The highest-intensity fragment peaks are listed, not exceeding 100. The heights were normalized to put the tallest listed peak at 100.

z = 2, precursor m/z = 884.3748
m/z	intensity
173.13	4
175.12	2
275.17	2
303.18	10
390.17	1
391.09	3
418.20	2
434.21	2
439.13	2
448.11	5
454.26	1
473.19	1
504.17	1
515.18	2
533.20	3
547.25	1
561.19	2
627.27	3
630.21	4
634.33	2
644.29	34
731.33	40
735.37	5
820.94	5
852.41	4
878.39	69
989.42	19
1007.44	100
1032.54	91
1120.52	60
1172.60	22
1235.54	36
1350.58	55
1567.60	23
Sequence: SLGC(cam)N(deam)DIEFSPEDAGR (confidence 99%)
Mods: carbamidomethylation on C4 and deamidation on N5; Elemental formula: C72H110N20O30S; Calculated monoisotopic mass: 1766.7417 Da; Cleavages seen: 11 of 15; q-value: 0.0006; Order taken from the database: S1-C4, A14-G15
Peak annotations:
173.13	a2+
175.12	y1+
303.18	y3+
391.09	int(C(cam)N(deam)D)
418.20	y4+
448.11	int(GC(cam)N(deam)D)
473.19	int(N(deam)DIE)
504.17	int(C(cam)N(deam)DI)
515.18	b5-H2O+
533.20	b5+
547.25	y5+
627.27	y6-NH3+
630.21	b6-H2O+
644.29	y6+
731.33	y7+
878.39	y8+
989.42	y9-H2O+
1007.44	y9+
1120.52	y10+
1235.54	y11+
1350.58	y12+

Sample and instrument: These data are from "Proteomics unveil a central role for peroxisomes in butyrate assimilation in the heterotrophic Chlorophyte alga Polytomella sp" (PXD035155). Sample from Polytomella sp. SAG 198.80. Sample details: strain: SAG 198.80; material: cells; medium: HAP medium with acetate (1 gC/L); time: exponential growth phase. Digestion protease: trypsin. Which instrument? Q Exactive HF.